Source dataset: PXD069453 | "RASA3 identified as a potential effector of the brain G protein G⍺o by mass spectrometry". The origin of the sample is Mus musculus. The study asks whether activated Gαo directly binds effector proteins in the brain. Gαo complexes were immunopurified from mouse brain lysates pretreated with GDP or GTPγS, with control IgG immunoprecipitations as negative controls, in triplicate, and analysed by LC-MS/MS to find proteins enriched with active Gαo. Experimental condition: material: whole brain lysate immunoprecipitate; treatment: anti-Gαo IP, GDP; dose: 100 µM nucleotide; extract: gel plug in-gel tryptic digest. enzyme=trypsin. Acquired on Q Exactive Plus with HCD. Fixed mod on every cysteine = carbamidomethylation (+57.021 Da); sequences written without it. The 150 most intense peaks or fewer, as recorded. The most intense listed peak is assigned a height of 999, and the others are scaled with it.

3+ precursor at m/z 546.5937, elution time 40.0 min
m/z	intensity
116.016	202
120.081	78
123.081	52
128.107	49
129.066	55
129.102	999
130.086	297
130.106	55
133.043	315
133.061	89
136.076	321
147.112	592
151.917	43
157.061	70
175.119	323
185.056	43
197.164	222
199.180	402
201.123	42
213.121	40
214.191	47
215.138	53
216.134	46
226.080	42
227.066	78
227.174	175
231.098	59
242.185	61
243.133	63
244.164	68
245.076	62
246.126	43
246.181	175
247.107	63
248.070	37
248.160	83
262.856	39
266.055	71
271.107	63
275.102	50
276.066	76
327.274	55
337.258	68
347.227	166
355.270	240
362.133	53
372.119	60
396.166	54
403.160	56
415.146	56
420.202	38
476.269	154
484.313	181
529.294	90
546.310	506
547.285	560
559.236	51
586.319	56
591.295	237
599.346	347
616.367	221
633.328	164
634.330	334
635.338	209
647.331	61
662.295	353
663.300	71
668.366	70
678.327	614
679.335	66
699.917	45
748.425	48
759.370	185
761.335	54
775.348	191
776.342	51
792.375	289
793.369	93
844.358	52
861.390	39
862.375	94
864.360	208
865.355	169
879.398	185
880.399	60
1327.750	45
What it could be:
1. KIIEDCSNSDETVK [high]
Modifications: only the fixed ones
Formula: C66H112N18O28S
Precursor mass error: -1.3 ppm
Explained intensity: 45%
Cleavages seen: 12 of 13
Source protein: Ubiquitin carboxyl-terminal hydrolase 9X (Usp9x, P70398)
Protein positions: 2288-2301
Taxon: Mus musculus
Order taken from the database: K1-I2
Peaks accounted for:
mz,ion
129.102,y1-18
130.086,y1-17
130.106,y1-18+i
133.043,imm C(cam)
147.112,y1
214.191,a2
242.185,b2
246.181,y2
327.274,a3
337.258,b3-18
347.227,y3
355.270,b3
476.269,y4
484.313,b4
591.295,y5
599.346,b5
678.327,y6
679.335,y6+i
759.370,b6
775.348,y7-17
792.375,y7
861.390,y8-18
862.375,y8-17
879.398,y8
880.399,y8+i